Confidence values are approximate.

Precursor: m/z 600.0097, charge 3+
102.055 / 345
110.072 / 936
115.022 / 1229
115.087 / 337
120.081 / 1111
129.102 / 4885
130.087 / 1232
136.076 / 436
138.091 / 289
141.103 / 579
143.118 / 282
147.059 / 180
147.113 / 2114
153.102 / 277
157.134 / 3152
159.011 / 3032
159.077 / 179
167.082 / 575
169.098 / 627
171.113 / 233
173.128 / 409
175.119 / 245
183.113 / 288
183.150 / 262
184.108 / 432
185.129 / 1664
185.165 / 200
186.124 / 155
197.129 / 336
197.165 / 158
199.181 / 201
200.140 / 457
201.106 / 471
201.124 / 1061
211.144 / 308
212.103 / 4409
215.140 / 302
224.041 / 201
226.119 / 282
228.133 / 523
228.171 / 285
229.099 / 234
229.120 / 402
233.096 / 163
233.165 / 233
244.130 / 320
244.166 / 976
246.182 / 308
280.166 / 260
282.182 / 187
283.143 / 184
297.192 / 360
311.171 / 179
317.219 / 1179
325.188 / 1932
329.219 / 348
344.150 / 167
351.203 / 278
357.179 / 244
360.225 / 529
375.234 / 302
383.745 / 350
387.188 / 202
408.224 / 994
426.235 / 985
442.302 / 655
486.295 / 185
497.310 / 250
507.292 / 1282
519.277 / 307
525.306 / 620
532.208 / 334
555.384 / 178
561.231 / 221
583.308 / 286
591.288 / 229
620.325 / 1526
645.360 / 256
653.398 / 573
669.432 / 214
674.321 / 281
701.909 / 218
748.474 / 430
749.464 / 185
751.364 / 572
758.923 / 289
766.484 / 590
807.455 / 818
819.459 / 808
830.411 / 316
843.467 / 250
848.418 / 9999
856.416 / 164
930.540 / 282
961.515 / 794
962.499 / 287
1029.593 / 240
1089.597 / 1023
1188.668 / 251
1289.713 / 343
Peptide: IAPNITVKIPMTSDGLK
Certainty: 0.99
PTMs: none
Elemental formula: C80H140N20O24S
Explained intensity: 50%
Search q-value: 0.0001
Measured neutral mass: 1797.007 Da
Order not fixed by the main ion series: I1-A2, K8-I9, S13-D14, G15-L16
Assigned peaks:
129.102: y1-H2O
130.087: y1-NH3
147.113: y1
157.134: a2
185.129: b2
282.182: b3
283.143: internal-APN
317.219: y3
325.188: internal-PNI
329.219: internal-TVK
426.235: internal-PNIT
442.302: internal-ITVK
519.277: y5
525.306: internal-PNITV
532.208: internal-PMTSD
620.325: y6
645.360: y12++
653.398: internal-PNITVK
701.909: y13++
751.364: y7
758.923: y14++
807.455: y15++
830.411: y8-H2O
848.418: y8
1089.597: y10
1188.668: y11
1289.713: y12

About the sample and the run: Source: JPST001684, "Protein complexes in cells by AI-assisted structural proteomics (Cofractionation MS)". The sample material stems from Bacillus subtilis subsp. subtilis str. 168. Sample conditions: strain: 168. Peptides were generated by digestion with trypsin. Tandem mass spectra were obtained on Q Exactive.